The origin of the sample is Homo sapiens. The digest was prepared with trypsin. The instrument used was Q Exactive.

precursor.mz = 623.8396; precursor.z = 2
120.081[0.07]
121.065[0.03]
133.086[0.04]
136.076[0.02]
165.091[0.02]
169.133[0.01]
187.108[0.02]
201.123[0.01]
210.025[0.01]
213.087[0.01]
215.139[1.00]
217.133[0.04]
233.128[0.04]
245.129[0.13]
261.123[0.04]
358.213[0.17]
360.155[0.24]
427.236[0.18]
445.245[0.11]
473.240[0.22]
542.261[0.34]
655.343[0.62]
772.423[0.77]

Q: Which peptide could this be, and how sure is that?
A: DPFLSLVPYPV
Estimated confidence: 99%

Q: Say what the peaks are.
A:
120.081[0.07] immonium F
121.065[0.03] unknown
133.086[0.04] unknown
136.076[0.02] immonium Y
165.091[0.02] unknown
169.133[0.01] unknown
187.108[0.02] unknown
201.123[0.01] internal-LS
210.025[0.01] unknown
213.087[0.01] b2
215.139[1.00] y2
217.133[0.04] internal-PF-28
233.128[0.04] internal-PY-28
245.129[0.13] internal-PF
261.123[0.04] internal-PY
358.213[0.17] internal-PFL
360.155[0.24] b3
427.236[0.18] unknown
445.245[0.11] a4
473.240[0.22] b4
542.261[0.34] b5-18
655.343[0.62] b6-18
772.423[0.77] b7

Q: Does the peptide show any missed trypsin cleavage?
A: Zero.